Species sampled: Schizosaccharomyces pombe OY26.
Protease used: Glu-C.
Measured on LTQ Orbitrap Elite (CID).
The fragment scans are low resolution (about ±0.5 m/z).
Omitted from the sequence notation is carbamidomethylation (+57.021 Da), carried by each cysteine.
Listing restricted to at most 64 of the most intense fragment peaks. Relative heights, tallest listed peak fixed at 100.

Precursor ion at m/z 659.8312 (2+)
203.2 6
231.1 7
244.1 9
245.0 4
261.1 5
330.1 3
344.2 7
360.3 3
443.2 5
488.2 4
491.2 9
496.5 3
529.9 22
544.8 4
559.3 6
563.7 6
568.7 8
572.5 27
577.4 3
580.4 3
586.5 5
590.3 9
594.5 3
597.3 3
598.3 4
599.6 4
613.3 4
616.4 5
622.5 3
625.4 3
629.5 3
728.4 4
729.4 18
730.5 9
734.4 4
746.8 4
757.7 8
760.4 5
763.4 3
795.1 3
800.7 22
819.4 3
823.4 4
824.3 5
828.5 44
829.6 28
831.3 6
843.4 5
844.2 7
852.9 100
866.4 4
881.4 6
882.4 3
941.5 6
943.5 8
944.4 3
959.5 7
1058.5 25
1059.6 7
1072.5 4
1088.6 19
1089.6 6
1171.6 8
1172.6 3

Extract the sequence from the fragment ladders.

Charge 2+ and m/z 659.8312 put the neutral mass of the precursor at 1317.648 Da.

y ladder, read from the C-terminal end, beginning with water plus a proton (19.018):
y2 261.1: +242.1 = a gap consistent with E + L/I, or K/Q + N
y4 491.2: +230.1 = a gap consistent with D + D, or E + T, or M + V
y5 590.3: +99.1 = V
y7 760.4: +170.1 = a gap consistent with A + V, or G + L/I
y9 959.5: +199.1 = a gap consistent with A + K/Q
y10 1088.6: +129.1 = E
Whole peptide (MH+) minus the last y ion: 230.1 = a gap consistent with D + D, or E + T, or M + V

In the b series, reading runs from the N-terminus and begins at a proton (1.007):
b2 231.1: +230.1 = a gap consistent with D + D, or E + T, or M + V
b3 360.3: +129.2 = E
b4 488.2: +127.9 = K/Q
b5 559.3: +71.1 = A
b6 616.4: +57.1 = G
b7 729.4: +113.0 = L/I
b8 828.5: +99.1 = V
b9 943.5: +115.0 = D
b10 1058.5: +115.0 = D
b11 1171.6: +113.1 = L/I
MH+ - H2O - last b ion: 129.0 = E

So far the sequence reads [gap 230.1]E(K/Q)AGLVDDLE, with masses in place of the unread parts. L is written for L/I.

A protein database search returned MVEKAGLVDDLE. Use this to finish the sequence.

230.1: MV, 230.109 by calculation
Total: 1317.649 Da calculated, 1317.648 Da from the precursor.

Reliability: firm
Assigned peaks: a2 203.2, b2 231.1, y2-17 244.1, y2 261.1, b3 360.3, b4 488.2, y4 491.2, b10^2 529.9, y10^2 544.8, b5 559.3, y5 590.3, y11^2 594.5, b6-18 598.3, b6 616.4, b7 729.4, b7 isotope 730.5, y7 760.4, b8 828.5, b8 isotope 829.6, y9-18 941.5, b9 943.5, b9 isotope 944.4, y9 959.5, b10 1058.5, b10 isotope 1059.6, y10 1088.6, y10 isotope 1089.6, b11 1171.6, b11 isotope 1172.6